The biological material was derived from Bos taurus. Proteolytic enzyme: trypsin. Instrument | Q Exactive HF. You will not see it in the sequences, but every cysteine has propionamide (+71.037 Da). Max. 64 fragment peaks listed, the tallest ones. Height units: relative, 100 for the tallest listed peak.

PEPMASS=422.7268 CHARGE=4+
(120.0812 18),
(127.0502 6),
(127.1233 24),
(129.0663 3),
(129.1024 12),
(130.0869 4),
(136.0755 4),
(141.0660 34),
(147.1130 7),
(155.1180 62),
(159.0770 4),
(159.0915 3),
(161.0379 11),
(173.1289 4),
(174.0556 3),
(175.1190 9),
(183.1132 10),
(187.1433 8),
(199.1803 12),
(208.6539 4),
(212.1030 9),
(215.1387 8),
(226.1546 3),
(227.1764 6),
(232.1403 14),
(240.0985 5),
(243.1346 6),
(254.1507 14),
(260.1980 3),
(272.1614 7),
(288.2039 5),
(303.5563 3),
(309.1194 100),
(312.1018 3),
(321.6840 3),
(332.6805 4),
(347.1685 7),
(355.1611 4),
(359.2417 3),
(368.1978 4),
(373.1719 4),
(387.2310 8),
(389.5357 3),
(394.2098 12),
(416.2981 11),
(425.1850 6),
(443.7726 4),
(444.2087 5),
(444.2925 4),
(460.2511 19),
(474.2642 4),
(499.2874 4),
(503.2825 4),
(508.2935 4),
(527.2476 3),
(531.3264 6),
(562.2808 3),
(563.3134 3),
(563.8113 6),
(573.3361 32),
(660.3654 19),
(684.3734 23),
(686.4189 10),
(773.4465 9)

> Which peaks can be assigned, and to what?
129.1024 (y1-18) | 130.0869 (y1-17) | 147.1130 (y1) | 208.6539 (y3^2) | 321.6840 (y5-18^2) | 355.1611 (b3-18) | 373.1719 (b3) | 387.2310 (y6^2) | 416.2981 (y3) | 443.7726 (y7^2) | 444.2087 (b4) | 499.2874 (y8-18^2) | 508.2935 (y8^2) | 527.2476 (b5-18) | 531.3264 (y4) | 563.3134 (y9-18^2) | 563.8113 (y9-17^2) | 660.3654 (y5) | 773.4465 (y6)

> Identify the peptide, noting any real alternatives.
1) DKEATQELIEDLRK [high, 99%]